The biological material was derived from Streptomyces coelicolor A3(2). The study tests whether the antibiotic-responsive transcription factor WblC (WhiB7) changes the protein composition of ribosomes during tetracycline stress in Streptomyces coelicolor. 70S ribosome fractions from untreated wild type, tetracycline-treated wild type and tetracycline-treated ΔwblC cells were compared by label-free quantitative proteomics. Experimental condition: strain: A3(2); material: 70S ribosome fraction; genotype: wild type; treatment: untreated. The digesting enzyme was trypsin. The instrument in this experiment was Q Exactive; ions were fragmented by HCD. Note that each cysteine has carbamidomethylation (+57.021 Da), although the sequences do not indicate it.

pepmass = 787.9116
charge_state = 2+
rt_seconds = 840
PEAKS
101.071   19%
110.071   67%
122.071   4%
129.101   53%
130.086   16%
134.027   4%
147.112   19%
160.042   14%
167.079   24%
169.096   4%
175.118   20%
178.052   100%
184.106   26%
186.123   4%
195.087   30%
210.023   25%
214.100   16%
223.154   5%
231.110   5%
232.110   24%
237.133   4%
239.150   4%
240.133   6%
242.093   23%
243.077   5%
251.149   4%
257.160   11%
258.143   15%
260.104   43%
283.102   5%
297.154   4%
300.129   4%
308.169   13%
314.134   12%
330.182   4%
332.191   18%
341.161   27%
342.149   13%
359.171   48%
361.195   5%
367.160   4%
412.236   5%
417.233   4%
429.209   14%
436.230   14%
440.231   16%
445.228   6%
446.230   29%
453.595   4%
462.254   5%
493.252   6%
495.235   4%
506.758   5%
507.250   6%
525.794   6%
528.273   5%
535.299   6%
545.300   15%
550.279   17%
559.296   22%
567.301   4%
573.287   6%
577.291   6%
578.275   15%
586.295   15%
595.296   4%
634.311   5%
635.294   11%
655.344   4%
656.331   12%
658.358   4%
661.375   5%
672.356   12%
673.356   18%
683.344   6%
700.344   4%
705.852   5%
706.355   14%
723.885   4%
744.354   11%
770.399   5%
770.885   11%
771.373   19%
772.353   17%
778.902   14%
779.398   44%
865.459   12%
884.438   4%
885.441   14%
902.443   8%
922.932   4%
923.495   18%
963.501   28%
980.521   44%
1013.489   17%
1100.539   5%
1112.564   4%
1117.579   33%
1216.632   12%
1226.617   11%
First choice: QMVVHGHIQVNGQK 99%
PTMs: none
Formula: C67H111N23O19S
Monoisotopic mass: 1573.8147 Da
Precursor error: -3.9 ppm
Source protein: Small ribosomal subunit protein uS4 (rpsD, Q9KXP5)
Residues: 112-125
Organism: Streptomyces coelicolor
Precursor neutral mass: 1573.809 Da
Residues whose order the peaks leave open: H7-I8, G12-Q13
Ion assignments: 110.071 (imm H); 129.101 (y1-18); 359.171 (b3); 980.521 (y9); 779.398 (precursor-17^2); 260.104 (b2); 1117.579 (y10); 195.087 (int HG); 446.230 (y4); 963.501 (y9-17); 341.161 (b3-18); 232.110 (a2); 242.093 (b2-18); 559.296 (y10^2); 771.373 (b7-18); 147.112 (y1); 101.071 (a1); 673.356 (y6); 923.495 (y8); 332.191 (y3); 1013.489 (b9-17); 772.353 (b7-17); 130.086 (y1-17); 440.231 (b4-18); 258.143 (y2-17); 578.275 (b5-17); 545.300 (y5); 885.441 (b8-17); 778.902 (precursor-18^2); 429.209 (y4-17); 342.149 (b3-17); 308.169 (int GHI); 656.331 (y6-17); 1216.632 (y11); 257.160 (y2-18); 635.294 (b6-17); 1226.617 (b11-17); 445.228 (int HGHI); 577.291 (b5-18); 507.250 (b9-17^2); 223.154 (int HI-28); 462.254 (y8^2); 1100.539 (y10-17); 634.311 (b6-18); 528.273 (y5-17); 506.758 (b9-18^2); 705.852 (b13-18^2); 243.077 (b2-17); 237.133 (int VH); 251.149 (int HI); 300.129 (int NGQ); 1112.564 (b10-17); 658.358 (y12^2); 723.885 (y13^2); 567.301 (a5); 330.182 (int MVV); 595.296 (b5); 884.438 (b8-18)